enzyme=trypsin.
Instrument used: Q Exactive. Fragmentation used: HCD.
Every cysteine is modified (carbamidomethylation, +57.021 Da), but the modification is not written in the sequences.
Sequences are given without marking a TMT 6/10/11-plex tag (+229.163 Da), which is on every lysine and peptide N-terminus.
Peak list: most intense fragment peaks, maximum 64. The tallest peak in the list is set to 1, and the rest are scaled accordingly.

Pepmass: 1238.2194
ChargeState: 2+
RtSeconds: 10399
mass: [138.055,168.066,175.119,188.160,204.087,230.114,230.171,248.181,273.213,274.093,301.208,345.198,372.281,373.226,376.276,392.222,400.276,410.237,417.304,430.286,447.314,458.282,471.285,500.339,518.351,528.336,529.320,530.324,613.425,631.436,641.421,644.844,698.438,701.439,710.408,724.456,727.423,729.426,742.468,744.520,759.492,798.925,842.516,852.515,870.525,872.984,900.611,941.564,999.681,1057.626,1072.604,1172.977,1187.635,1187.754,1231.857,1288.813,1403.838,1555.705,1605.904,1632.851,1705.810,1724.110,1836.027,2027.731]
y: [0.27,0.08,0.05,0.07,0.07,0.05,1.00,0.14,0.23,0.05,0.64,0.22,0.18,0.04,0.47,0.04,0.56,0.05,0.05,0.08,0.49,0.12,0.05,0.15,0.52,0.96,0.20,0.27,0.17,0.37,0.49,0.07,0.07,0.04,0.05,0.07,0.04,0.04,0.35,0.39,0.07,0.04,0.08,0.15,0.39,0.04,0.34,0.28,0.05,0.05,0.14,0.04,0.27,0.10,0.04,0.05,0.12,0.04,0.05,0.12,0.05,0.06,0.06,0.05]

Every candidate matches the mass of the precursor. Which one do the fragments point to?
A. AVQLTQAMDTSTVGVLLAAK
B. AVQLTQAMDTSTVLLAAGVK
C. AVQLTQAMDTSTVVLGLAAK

Option A: AVQLTQAMDTSTVGVLLAAK. Looking at matched b and y ions, we get 21 for A, 16 for B and 19 for C.

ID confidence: near certain
Assigned peaks:
- internal TQ, 230.114
- cleaved tag, 230.171
- a1, 273.213
- b1, 301.208
- a2, 372.281
- y1, 376.276
- b2, 400.276
- y2-NH3, 430.286
- y2, 447.314
- a3, 500.339
- y3, 518.351
- b3, 528.336
- y4-H2O, 613.425
- y4, 631.436
- b4, 641.421
- b5-H2O, 724.456
- b5, 742.468
- y5, 744.520
- b6-H2O, 852.515
- b6, 870.525
- y7, 900.611
- b7, 941.564
- y8, 999.681
- b8, 1072.604
- b9, 1187.635
- y10, 1187.754
- y11, 1288.813
- y12, 1403.838
- y14, 1605.904
- b14, 1632.851